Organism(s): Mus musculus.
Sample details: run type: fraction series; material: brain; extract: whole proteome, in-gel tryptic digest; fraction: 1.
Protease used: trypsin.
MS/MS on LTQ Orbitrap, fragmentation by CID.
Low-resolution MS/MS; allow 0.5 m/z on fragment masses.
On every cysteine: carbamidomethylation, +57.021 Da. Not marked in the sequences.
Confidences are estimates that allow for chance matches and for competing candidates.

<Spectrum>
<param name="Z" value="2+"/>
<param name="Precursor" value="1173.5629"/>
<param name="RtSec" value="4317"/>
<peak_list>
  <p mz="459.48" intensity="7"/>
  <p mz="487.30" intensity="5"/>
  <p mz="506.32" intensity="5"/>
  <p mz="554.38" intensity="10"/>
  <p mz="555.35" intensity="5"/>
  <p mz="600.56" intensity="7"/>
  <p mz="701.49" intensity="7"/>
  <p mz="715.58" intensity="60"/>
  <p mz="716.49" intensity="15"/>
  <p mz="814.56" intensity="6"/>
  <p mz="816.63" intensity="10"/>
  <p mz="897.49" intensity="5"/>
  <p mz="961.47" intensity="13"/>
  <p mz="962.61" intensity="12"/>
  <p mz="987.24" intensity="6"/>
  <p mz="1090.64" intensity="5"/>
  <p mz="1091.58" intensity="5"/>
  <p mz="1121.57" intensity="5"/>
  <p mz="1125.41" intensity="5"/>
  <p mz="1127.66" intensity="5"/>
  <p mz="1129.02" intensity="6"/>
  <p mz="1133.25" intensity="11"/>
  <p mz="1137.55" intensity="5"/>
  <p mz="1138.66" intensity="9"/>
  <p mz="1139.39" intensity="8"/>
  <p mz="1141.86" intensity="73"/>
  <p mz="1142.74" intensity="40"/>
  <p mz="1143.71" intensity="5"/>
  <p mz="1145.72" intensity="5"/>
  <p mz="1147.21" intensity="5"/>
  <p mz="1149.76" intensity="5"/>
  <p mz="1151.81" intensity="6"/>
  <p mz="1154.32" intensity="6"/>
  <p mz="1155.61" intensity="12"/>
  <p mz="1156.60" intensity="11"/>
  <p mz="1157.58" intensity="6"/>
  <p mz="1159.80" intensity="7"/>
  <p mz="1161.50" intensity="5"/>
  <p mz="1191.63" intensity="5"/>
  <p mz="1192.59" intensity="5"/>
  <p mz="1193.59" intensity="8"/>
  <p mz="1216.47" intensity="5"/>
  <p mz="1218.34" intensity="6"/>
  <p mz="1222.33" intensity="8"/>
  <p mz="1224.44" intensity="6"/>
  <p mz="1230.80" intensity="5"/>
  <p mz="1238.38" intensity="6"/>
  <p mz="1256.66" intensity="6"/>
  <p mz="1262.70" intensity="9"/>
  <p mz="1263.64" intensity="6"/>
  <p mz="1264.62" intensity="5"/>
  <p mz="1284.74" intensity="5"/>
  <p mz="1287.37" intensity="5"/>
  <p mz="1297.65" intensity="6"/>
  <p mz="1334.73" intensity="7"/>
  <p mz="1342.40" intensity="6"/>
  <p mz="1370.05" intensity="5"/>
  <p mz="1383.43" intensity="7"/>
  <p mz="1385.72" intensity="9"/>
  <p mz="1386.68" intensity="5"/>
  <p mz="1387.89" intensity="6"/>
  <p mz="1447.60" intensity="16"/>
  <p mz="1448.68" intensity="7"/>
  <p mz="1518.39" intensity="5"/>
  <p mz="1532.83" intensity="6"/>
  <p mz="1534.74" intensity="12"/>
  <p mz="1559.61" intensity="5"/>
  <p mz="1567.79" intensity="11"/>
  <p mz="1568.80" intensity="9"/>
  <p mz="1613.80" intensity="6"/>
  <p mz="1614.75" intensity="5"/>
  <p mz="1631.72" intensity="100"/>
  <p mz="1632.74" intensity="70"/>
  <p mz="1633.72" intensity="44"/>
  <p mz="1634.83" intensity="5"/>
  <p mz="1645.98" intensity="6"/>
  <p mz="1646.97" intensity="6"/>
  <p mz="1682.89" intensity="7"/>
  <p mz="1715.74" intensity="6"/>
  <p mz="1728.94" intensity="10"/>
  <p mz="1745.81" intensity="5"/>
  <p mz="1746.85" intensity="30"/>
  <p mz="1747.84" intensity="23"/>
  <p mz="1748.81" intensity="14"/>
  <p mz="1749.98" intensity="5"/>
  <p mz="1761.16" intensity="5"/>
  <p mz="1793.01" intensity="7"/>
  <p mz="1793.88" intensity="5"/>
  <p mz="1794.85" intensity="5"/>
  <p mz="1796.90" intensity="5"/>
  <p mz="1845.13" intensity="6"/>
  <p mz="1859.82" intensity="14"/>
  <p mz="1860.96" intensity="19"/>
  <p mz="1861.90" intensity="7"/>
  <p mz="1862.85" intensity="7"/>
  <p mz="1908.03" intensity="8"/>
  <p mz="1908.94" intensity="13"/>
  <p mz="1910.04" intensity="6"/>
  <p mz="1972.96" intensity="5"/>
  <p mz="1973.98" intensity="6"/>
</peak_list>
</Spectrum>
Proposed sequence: YPLIIDPSGQATEFIM(ox)N(deam)EYK
Match probability: 0.95
PTMs: oxidation on M16 and deamidation on N17 | Molecular formula: C107H160N22O35S | Bond coverage: 14 of 19 | Protein's organism: Mus musculus | Neutral mass: 2345.111 Da | Order not shown by the fragments: Y1-L3, G9-Q10, E18-K20
Fragment assignments:
- 459.48: a4+
- 487.30: b4+
- 554.38: y4+
- 555.35: y4+ iso1
- 600.56: b5+
- 701.49: y5+
- 715.58: b6+
- 716.49: b6+ iso1
- 814.56: y6+
- 816.63: y14++
- 961.47: y7+
- 1090.64: y8+
- 1127.66: a11+
- 1137.55: b11-H2O+
- 1138.66: b11-NH3+
- 1155.61: b11+
- 1156.60: b11+ iso1
- 1191.63: y9+
- 1256.66: b12+
- 1262.70: y10+
- 1263.64: y10+ iso1
- 1385.72: b13+
- 1386.68: b13+ iso1
- 1447.60: y12+
- 1448.68: y12+ iso1
- 1532.83: b14+
- 1534.74: y13+
- 1613.80: y14-H2O+
- 1631.72: y14+
- 1632.74: y14+ iso1
- 1645.98: b15+
- 1646.97: b15+ iso1
- 1746.85: y15+
- 1747.84: y15+ iso1
- 1793.01: b16+
- 1793.88: b16+ iso1
- 1859.82: y16+
- 1860.96: y16+ iso1
- 1908.03: b17+
- 1972.96: y17+
- 1973.98: y17+ iso1